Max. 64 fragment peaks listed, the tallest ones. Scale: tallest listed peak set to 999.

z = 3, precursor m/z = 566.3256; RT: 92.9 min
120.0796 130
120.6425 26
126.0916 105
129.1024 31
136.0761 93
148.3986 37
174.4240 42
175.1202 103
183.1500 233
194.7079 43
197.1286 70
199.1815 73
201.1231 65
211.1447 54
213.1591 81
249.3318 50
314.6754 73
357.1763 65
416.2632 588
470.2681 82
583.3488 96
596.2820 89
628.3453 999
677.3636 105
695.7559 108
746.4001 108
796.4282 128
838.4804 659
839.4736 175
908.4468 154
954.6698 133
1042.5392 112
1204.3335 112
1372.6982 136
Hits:
- LDQLIYIPLPDLGAR - very high
PTMs: none
Formula: C79H129N19O22
Theoretical neutral mass: 1695.9560 Da
Precursor error: -0.6 ppm
Intensity explained: 62%
Cleavages seen: 8 of 14
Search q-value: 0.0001
Protein match: Cell division cycle protein 48 homologue, putative (PF3D7_0619400, C6KT34)
Organism: Plasmodium falciparum
Observed mass: 1695.955 Da
Fragment annotation:
136.0761: immonium Y
175.1202: y1
183.1500: internal IP-CO
201.1231: a2
211.1447: internal IP
314.6754: y6^2
357.1763: b3
416.2632: y4
470.2681: b4
583.3488: b5
628.3453: y6
746.4001: b6
838.4804: y8

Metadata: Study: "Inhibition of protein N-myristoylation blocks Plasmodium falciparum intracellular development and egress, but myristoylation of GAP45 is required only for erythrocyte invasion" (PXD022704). The sample was taken from Plasmodium falciparum 3D7. Conditions of this sample: strain: 3D7; material: schizont-stage parasites (saponin-lysed infected erythrocytes); treatment: vehicle (DMSO); time: 11 hours labelling, 34 to 45 hours post-invasion; medium: RPMI 1640 with Albumax II; extract: YnMyr-labelled proteins, neutravidin enriched. The protease here was trypsin. Instrument of acquisition: Q Exactive.